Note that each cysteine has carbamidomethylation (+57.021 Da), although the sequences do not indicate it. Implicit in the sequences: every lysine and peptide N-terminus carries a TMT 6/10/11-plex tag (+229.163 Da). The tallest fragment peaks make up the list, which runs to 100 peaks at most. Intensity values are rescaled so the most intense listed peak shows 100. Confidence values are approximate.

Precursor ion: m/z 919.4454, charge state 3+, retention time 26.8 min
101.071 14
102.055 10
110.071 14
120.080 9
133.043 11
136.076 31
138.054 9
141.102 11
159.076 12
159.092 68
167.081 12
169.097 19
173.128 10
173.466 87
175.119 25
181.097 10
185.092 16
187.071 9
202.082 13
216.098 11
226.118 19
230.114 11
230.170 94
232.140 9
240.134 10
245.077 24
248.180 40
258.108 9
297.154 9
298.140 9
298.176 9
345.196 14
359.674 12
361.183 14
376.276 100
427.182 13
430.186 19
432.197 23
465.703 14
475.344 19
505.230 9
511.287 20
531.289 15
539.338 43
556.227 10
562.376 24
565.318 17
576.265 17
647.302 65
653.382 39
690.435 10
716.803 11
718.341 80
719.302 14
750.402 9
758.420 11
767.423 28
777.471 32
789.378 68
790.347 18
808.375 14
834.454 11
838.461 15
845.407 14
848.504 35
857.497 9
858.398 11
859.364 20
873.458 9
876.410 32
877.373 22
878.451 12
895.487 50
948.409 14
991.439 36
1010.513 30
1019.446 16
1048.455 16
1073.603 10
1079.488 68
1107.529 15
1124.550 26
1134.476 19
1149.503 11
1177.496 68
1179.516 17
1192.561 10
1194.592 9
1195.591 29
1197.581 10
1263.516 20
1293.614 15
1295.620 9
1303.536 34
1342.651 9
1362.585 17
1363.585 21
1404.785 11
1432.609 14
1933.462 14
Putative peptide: DCAAAASNGEWSIANNGANNYK, 0.99
Elemental formula: C110[13C]8H180N32[15N]2O40S | Monoisotopic mass: 2755.3026 Da | Explained intensity: 39% | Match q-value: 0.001 | Organism: Chaetomium thermophilum | Precursor neutral mass: 2755.314 Da | Residues the ladder does not order: N8-W11, S12-I13, A14-N16
Peak labels:
376.28,y1
539.34,y2
653.38,y3
767.42,y4
838.46,y5
895.49,y6
1194.59,y9
345.20,b1
505.23,b2
576.27,b3
647.30,b4
718.34,b5
789.38,b6
876.41,b7
1362.59,b11
750.40,y4-NH3
878.45,y6-NH3
858.40,b7-H2O
1432.61,b12-NH3
230.11,internal AAS
102.06,E immonium
133.04,C(cam) immonium
136.08,Y immonium
159.09,W immonium
230.17,cleaved tag
1363.59,b11 isotope

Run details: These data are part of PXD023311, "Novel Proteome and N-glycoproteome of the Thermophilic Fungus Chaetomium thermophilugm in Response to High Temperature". Source organism: Thermochaetoides thermophila. Experimental condition: strain: CGMCC 3.17990; material: mycelium; medium: CCM medium; time: 3 days growth; temperature: 30, 50 and 55 °C mixed in one TMT set; fraction: 2. The proteins were cleaved with trypsin. The instrument in this experiment was Q Exactive Plus; ions were fragmented by HCD.